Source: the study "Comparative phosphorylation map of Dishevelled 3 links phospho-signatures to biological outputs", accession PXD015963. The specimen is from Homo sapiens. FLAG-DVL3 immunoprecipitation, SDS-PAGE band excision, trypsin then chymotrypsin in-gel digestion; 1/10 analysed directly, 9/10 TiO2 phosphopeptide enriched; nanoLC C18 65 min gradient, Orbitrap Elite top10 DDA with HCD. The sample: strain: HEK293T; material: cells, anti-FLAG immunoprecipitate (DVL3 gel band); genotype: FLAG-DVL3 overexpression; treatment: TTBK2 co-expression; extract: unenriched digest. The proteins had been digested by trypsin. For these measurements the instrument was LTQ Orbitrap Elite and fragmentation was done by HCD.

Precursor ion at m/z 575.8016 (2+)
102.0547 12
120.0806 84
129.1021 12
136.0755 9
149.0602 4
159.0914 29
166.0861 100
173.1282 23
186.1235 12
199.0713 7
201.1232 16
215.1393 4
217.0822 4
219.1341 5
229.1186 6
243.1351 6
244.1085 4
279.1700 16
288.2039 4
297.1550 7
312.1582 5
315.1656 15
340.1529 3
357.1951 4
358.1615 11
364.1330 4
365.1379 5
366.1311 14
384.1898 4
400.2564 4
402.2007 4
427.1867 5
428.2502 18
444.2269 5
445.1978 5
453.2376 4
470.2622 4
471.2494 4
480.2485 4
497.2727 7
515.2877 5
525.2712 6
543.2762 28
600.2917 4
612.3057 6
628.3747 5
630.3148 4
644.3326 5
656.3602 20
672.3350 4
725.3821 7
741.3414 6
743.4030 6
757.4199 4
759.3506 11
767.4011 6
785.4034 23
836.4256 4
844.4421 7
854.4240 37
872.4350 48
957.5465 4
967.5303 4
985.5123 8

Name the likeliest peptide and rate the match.
- GKEIDLESIF: 99%

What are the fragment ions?
102.0547 imm E | 120.0806 imm F | 166.0861 y1 | 173.1282 internal SI-CO | 186.1235 b2 | 199.0713 internal ES-H2O | 201.1232 internal SI | 215.1393 internal EI-CO | 217.0822 internal ES | 229.1186 internal ID | 243.1351 internal EI | 279.1700 y2 | 297.1550 b3-H2O | 315.1656 b3 | 340.1529 internal EID-H2O | 358.1615 internal EID | 400.2564 a4 | 428.2502 b4 | 525.2712 b5-H2O | 543.2762 b5 | 656.3602 b6 | 785.4034 b7 | 844.4421 a8 | 854.4240 b8-H2O | 872.4350 b8 | 985.5123 b9

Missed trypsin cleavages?
Count: 1. Location: after K2.